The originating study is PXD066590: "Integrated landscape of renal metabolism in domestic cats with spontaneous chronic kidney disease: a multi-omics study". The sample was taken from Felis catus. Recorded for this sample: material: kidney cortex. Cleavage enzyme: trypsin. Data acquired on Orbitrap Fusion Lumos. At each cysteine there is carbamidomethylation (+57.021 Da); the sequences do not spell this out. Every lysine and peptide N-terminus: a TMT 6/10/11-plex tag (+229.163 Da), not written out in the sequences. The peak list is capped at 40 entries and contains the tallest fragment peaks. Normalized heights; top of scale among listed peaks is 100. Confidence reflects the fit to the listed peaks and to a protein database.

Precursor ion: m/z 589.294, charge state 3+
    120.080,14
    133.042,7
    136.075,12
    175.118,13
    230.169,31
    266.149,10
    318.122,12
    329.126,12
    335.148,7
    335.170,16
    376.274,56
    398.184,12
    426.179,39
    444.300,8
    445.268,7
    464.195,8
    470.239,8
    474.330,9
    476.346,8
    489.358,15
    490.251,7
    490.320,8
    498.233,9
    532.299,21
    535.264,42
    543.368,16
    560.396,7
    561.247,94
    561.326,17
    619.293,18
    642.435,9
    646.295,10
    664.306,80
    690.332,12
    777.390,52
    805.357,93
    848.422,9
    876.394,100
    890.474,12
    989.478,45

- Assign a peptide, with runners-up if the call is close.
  {"MEEADALIESLCR": "99%"}

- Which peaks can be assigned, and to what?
  133.042 = imm. C(cam), 175.118 = y1, 230.169 = intact tag, 318.122 = y2-NH3, 335.148 = y2, 490.251 = b2, 535.264 = y4, 619.293 = b3, 646.295 = y5-H2O, 664.306 = y5, 690.332 = b4, 777.390 = y6, 805.357 = b5, 876.394 = b6, 890.474 = y7, 989.478 = b7